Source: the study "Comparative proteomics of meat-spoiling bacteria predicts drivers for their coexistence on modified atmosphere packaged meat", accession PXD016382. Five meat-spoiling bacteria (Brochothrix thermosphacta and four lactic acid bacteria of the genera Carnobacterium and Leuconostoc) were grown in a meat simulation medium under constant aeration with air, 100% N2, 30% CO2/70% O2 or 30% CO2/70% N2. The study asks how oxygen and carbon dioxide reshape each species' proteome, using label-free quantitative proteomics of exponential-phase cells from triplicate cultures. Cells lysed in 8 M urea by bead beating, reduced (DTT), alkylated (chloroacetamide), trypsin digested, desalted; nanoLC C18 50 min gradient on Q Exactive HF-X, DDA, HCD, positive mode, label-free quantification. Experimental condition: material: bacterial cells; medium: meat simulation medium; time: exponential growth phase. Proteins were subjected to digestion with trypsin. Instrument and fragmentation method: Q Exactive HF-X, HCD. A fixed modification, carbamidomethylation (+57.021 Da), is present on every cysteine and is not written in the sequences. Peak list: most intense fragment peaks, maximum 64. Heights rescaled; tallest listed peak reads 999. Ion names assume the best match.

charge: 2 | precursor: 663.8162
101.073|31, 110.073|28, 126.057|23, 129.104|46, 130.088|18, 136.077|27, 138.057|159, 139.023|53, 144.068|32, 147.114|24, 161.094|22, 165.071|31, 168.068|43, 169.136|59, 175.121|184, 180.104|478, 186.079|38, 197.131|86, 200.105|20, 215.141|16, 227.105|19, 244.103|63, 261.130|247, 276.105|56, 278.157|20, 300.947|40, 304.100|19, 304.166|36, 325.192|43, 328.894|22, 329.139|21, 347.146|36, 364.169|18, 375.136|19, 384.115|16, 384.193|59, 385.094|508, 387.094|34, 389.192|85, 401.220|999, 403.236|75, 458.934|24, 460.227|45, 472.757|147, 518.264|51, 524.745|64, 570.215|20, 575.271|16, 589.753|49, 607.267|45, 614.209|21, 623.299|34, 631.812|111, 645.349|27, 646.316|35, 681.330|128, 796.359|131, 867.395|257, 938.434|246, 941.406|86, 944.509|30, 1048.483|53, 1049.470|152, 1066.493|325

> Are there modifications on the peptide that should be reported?
Yes. Mods: oxidation on M2.

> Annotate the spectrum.
mz,ion
101.073,imm. Q
136.077,imm. Y
175.121,y1
197.131,b2-CH4SO
261.130,b2
304.166,y2
325.192,b3-CH4SO
347.146,int. M(ox)QA
389.192,b3
403.236,y3
460.227,b4
518.264,y4
524.745,y9-H2O(2+)
575.271,y10-CH4SO(2+)
607.267,y10(2+)
631.812,p-CH4SO(2+)
681.330,y5
796.359,y6
867.395,y7
938.434,y8
1048.483,y9-H2O
1049.470,y9-NH3
1066.493,y9

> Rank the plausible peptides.
LM(ox)QAADYDVER
Conf.: confident

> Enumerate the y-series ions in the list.
y1, y2, y3, y4, y5, y6, y7, y8, y9 and y10.

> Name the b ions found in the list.
b2, b3 and b4.

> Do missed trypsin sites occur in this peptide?
None present.

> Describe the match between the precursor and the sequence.
The expected m/z is 663.8034, making the error +19.3 ppm.